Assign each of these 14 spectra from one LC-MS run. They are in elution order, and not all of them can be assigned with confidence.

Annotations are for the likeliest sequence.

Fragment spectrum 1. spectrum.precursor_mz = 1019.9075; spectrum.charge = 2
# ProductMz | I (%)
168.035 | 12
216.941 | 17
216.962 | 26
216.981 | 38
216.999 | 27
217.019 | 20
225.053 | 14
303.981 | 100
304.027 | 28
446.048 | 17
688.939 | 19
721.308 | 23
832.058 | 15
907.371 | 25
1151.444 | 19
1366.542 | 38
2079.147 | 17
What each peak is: 721.308 y(7), 907.371 y(9) +GE, 1151.444 y(11) +DE, 1366.542 y(13) +SQ
Plausible peptides:
1. GDVEGSQSQDEGEGSGESER - 0.60

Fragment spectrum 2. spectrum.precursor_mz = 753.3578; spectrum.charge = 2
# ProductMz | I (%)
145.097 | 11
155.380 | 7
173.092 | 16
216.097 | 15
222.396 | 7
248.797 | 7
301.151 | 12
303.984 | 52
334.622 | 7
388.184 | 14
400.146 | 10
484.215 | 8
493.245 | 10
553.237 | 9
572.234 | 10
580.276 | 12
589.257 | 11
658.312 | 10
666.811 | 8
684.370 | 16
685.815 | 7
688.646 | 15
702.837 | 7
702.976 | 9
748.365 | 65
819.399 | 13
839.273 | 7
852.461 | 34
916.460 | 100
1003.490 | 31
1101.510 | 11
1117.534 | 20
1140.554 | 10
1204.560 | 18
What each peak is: none made
Plausible peptides: none found

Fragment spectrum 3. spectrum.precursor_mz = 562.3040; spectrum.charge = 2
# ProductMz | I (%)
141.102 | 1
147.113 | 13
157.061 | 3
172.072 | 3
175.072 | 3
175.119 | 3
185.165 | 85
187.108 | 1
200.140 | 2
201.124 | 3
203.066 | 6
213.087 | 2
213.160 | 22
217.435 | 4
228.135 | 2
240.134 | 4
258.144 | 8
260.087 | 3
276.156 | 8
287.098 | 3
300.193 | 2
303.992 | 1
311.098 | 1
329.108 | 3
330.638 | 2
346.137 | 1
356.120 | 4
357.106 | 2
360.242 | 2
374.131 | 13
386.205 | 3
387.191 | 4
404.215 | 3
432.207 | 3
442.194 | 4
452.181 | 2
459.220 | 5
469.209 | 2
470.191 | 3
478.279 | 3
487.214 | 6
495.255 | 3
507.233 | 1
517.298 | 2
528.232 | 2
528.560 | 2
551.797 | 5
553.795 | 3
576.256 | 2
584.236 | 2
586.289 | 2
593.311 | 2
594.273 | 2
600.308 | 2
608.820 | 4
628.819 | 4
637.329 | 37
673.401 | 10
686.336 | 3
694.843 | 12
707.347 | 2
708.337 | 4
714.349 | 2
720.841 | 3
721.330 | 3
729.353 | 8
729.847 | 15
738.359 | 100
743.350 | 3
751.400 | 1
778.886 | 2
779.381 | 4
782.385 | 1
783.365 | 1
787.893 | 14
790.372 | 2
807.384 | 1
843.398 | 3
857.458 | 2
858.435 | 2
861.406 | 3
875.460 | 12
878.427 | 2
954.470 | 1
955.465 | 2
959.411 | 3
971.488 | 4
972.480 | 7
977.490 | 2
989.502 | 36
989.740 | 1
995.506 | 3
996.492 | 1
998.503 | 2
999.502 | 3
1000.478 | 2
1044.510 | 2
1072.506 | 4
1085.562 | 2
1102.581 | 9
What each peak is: none made
Plausible peptides: unassigned
Some peaks fit a peptide that may have been co-isolated: LVSDGNINSDRIQEK, 3+, precursor 563.29. Ions: 147.113 y(1), 213.160 b(2), 276.156 y(2), 300.193 b(3), 404.215 y(3), 517.298 y(4), 673.401 y(5), 875.460 y(7), 989.502 y(8), 1102.581 y(9)

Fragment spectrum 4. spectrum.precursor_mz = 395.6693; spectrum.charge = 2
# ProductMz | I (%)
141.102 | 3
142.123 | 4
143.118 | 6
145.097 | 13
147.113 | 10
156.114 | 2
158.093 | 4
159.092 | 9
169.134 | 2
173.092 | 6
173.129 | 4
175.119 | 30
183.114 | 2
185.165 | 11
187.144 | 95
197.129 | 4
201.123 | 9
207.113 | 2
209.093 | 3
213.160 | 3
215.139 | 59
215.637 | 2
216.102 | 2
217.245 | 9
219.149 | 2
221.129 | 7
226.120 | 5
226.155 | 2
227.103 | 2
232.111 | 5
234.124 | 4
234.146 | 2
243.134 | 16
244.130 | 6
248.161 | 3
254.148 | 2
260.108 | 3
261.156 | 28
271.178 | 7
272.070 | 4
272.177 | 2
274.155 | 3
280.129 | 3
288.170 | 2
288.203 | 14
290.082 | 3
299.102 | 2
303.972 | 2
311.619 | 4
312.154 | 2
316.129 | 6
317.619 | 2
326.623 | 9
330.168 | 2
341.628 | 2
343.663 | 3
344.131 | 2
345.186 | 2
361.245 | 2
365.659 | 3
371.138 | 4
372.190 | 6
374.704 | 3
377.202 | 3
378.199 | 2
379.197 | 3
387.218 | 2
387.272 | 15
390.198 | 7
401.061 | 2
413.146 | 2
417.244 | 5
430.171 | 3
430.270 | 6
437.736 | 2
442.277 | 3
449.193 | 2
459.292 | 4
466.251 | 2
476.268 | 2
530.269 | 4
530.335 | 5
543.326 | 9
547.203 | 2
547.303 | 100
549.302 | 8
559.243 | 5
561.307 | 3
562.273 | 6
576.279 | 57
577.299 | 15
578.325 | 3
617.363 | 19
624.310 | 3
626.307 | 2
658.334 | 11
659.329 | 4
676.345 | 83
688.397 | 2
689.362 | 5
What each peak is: none made
Plausible peptides: none found

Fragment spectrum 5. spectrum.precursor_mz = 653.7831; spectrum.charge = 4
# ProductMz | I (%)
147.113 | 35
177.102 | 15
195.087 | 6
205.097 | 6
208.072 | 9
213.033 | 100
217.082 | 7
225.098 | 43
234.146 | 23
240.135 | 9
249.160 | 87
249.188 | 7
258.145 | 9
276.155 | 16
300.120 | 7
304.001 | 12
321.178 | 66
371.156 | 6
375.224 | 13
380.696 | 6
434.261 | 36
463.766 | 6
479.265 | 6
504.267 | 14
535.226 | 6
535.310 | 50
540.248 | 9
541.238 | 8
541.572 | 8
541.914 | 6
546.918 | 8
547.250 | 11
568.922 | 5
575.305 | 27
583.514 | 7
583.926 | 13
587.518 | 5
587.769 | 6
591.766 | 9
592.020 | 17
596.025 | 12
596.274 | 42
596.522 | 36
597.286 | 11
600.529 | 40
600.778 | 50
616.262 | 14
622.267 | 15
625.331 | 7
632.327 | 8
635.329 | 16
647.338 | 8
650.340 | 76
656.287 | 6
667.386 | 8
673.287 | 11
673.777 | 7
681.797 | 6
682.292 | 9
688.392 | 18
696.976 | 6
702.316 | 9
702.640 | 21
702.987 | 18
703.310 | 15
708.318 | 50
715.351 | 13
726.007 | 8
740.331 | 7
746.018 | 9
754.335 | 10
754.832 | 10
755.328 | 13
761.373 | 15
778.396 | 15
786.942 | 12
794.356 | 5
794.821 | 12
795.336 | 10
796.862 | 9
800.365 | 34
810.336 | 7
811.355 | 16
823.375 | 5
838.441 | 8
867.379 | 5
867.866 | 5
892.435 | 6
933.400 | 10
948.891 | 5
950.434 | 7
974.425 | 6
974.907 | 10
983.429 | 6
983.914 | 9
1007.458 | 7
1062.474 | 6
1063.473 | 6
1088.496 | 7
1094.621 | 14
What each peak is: none made
Plausible peptides: no peptide assigned

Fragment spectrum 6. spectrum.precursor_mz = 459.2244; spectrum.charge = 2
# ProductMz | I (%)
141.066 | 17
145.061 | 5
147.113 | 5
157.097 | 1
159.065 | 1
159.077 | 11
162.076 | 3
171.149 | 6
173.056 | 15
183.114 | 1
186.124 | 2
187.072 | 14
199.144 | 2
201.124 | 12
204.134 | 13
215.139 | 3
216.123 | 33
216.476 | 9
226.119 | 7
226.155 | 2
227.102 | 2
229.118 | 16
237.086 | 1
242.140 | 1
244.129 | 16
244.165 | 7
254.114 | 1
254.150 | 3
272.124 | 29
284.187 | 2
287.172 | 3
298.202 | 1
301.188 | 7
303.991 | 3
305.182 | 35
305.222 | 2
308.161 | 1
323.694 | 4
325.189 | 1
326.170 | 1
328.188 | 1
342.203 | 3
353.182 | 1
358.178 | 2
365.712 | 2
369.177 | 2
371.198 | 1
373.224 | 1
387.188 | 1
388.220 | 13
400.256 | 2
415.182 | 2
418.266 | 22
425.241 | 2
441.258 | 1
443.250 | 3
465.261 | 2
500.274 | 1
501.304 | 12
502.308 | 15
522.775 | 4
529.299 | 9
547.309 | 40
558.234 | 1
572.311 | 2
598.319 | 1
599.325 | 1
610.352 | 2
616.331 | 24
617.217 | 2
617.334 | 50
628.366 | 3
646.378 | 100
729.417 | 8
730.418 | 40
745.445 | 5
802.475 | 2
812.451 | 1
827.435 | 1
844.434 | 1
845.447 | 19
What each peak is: none made
Plausible peptides: not identified
Some peaks fit a peptide that may have been co-isolated: ADIDISGPK, 2+, precursor 458.24. Ions: 147.113 y(1), 187.072 b(2), 244.165 y(2), 301.188 y(3), 388.220 y(4), 415.182 b(4), 501.304 y(5), 616.331 y(6), 729.417 y(7)

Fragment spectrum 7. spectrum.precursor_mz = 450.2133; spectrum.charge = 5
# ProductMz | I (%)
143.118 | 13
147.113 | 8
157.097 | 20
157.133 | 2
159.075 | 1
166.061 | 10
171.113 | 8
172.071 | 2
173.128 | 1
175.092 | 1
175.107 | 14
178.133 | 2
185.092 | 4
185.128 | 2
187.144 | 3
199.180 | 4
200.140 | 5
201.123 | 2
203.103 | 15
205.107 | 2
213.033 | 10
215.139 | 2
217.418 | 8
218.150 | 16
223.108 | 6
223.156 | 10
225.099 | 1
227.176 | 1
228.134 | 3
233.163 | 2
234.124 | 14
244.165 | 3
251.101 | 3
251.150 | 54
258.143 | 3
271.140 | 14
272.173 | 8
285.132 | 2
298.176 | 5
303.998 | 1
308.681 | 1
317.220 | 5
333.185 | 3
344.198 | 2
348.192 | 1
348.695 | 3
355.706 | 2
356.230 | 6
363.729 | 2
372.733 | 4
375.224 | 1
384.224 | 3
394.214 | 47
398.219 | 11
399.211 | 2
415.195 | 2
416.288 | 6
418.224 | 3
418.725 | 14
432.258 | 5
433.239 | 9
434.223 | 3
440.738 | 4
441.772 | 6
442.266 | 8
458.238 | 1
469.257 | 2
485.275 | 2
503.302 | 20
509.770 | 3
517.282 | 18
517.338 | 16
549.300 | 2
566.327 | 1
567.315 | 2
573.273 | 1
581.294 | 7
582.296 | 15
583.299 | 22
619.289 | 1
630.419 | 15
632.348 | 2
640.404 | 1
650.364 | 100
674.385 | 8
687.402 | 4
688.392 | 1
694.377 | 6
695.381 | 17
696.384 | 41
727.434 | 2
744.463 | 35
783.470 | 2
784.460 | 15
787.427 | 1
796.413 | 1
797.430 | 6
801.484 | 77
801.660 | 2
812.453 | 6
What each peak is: none made
Plausible peptides: no peptide assigned

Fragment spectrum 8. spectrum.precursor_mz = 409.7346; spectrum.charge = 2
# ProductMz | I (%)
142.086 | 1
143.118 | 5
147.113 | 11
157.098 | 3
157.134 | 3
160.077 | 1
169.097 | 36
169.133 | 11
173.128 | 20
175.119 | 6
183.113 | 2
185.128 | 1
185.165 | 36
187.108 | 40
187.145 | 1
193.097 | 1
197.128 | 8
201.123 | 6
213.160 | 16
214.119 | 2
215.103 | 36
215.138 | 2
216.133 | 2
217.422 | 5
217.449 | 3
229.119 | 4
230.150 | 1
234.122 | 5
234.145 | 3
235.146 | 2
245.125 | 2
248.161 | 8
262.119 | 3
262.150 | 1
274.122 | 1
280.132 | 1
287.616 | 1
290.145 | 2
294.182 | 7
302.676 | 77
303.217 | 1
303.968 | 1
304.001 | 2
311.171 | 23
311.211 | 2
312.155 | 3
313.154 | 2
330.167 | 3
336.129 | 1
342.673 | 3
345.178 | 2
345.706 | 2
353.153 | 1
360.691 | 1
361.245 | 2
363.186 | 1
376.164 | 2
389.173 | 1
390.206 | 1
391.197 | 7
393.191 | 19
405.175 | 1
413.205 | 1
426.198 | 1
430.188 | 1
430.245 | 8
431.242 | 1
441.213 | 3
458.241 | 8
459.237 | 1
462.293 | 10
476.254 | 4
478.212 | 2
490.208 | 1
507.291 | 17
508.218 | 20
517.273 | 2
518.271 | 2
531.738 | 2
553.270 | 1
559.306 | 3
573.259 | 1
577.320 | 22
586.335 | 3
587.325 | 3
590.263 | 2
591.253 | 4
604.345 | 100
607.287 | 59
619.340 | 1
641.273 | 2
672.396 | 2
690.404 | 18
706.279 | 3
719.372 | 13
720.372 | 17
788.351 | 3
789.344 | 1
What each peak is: 147.113 y(1) +K, 248.161 y(2) +T, 361.245 y(3) +L, 462.293 y(4) +T, 577.320 y(5) +D, 690.404 y(6) +L, 345.706 y(6)²⁺, 230.150 y(2)-H2O, 559.306 y(5)-H2O, 672.396 y(6)-H2O
Plausible peptides:
1. GALDTLTK - 0.90
Likely interfering peptide: VDPVNFK, 2+, precursor 409.72. Ions: 215.103 b(2), 294.182 y(2), 312.155 b(3), 507.291 y(4), 604.345 y(5), 719.372 y(6)

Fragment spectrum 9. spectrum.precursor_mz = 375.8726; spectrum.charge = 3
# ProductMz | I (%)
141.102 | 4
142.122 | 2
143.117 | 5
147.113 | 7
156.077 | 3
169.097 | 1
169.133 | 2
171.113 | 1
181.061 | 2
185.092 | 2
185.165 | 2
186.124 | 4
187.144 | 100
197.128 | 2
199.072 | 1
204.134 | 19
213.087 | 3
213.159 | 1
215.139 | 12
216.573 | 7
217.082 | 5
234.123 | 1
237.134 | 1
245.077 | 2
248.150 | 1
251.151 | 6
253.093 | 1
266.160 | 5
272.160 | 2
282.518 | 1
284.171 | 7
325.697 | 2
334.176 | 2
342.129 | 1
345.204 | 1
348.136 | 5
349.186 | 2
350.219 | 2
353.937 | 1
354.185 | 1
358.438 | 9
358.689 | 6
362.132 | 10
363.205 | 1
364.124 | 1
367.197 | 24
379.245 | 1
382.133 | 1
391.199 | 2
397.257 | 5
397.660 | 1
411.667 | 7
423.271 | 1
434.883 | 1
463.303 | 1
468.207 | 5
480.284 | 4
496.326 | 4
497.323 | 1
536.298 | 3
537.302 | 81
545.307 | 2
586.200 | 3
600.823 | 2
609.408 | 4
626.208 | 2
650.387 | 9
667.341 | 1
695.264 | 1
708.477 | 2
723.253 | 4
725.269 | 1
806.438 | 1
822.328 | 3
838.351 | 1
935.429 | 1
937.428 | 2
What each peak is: 147.113 y(1) +K, 284.171 y(2) +H, 397.257 y(3) +L, 217.082 b(2) +TD, 266.160 y(2)-H2O, 379.245 y(3)-H2O, 325.697 y(5)-NH3²⁺, 199.072 b(2)-H2O
Plausible peptides:
1. TDELRNLHK - 0.45

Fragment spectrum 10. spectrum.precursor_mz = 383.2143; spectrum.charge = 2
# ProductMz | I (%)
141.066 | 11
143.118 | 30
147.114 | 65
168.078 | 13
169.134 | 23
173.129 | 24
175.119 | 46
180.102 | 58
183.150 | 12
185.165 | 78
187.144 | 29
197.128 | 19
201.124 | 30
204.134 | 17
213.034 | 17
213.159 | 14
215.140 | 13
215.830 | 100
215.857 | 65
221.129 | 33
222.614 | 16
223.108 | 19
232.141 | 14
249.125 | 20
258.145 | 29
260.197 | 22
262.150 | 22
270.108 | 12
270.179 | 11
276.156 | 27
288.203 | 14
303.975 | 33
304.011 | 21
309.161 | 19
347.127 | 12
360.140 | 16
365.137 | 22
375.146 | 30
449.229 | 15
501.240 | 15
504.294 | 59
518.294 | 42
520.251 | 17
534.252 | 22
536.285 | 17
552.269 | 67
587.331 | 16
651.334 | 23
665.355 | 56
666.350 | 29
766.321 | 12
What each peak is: none made
Plausible peptides: unassigned

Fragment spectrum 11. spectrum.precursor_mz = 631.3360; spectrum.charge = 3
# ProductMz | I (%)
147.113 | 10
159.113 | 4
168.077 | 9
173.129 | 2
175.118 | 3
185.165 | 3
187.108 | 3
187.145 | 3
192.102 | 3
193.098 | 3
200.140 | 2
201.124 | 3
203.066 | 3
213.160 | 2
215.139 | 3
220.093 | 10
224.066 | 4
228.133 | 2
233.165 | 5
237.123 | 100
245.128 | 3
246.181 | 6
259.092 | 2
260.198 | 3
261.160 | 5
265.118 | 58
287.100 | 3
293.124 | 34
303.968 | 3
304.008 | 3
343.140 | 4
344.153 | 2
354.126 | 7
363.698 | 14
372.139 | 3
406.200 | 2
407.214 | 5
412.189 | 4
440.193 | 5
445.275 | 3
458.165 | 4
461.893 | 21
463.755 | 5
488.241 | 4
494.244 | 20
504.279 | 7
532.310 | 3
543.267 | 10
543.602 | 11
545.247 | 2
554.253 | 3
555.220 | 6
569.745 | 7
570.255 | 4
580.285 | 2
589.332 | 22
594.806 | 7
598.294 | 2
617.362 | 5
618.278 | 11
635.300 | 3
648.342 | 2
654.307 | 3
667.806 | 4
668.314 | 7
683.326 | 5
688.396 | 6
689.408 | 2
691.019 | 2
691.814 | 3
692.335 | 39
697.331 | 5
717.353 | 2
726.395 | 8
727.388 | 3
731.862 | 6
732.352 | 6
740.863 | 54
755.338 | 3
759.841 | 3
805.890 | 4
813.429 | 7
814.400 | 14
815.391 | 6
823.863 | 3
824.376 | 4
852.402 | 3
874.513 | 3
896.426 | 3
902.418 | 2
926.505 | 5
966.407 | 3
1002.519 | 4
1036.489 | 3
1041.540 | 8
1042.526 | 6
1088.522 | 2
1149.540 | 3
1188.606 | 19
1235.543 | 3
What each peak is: none made
Plausible peptides: no confident match

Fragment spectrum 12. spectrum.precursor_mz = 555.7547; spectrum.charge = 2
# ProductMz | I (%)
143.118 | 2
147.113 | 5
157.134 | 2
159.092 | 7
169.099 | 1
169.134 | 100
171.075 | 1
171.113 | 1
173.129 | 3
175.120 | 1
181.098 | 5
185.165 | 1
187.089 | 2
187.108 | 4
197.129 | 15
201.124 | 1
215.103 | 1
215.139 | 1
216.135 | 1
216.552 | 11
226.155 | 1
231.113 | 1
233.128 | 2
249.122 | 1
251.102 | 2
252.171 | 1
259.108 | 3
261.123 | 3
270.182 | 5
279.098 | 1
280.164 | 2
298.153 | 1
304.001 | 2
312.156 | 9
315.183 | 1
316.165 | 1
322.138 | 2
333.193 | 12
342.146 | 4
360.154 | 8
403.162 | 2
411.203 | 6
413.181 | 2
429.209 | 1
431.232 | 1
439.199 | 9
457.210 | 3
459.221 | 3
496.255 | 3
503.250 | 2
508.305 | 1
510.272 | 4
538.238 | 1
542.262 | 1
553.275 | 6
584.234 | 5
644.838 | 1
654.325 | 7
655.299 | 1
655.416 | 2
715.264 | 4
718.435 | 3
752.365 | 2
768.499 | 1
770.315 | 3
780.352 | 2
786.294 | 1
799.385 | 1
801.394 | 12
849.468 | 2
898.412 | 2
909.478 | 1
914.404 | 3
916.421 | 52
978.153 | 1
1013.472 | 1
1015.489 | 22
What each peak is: none made
Plausible peptides: no peptide assigned

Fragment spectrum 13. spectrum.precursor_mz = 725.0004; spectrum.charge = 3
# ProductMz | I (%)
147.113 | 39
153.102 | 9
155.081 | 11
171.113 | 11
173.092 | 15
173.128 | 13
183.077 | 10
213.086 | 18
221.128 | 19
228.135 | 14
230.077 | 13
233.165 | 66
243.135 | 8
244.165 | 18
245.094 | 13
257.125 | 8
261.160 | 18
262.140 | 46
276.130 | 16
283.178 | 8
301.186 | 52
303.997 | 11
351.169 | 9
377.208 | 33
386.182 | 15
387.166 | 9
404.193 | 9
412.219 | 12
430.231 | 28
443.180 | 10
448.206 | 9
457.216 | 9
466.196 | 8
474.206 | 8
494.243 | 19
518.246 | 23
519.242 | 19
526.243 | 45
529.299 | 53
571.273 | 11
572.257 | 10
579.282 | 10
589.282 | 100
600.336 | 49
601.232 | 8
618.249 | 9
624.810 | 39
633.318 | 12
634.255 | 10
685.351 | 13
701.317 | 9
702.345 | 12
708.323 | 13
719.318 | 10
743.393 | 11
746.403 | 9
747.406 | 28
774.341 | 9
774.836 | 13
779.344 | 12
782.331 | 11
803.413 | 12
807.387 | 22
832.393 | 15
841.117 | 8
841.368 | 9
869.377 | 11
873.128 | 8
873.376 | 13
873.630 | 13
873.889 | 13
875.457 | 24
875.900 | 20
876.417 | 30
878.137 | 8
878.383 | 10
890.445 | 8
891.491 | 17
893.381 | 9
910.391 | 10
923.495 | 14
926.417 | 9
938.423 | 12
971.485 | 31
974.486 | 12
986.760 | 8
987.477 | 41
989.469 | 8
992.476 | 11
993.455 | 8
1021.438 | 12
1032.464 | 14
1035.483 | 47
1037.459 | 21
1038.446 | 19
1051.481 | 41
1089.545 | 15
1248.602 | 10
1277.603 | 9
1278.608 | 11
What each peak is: none made
Plausible peptides: unknown
Some peaks fit a peptide that may have been co-isolated: VAGMDVELTVEER, 2+, precursor 724.36. Ions: 171.113 b(2), 228.135 b(3), 633.318 y(5), 746.403 y(6), 1089.545 y(9), 1277.603 y(11)

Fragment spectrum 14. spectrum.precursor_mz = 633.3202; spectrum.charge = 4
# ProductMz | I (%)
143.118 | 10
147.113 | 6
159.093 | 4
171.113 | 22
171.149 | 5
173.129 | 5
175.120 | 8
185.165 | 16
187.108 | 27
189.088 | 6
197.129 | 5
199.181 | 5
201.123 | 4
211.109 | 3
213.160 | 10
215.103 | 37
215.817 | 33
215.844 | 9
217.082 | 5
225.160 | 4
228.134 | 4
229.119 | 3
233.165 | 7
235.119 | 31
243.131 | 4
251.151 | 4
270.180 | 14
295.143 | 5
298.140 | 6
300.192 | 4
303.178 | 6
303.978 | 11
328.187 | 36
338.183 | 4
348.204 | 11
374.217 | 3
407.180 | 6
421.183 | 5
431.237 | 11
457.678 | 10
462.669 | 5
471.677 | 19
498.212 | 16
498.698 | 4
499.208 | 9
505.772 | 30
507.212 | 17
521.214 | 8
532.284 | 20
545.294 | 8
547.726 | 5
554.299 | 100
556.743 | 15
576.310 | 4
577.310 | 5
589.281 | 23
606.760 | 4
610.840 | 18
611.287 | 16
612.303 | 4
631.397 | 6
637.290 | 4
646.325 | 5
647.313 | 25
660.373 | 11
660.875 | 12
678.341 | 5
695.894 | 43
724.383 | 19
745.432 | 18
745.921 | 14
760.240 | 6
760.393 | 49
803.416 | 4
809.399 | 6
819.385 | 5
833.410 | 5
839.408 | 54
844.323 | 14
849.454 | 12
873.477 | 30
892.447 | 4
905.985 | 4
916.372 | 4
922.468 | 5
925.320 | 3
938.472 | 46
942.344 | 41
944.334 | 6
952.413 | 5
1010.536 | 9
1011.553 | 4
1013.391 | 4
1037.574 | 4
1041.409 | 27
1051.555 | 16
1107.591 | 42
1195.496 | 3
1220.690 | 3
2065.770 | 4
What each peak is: none made
Plausible peptides: no peptide assigned

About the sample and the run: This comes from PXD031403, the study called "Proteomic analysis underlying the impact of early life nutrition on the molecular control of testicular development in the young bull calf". Organism(s): Bos taurus. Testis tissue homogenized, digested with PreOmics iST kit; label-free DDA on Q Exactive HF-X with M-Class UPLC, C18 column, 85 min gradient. The sample: material: testes parenchyma. Proteins were cut into peptides with trypsin. Acquired with HCD fragmentation.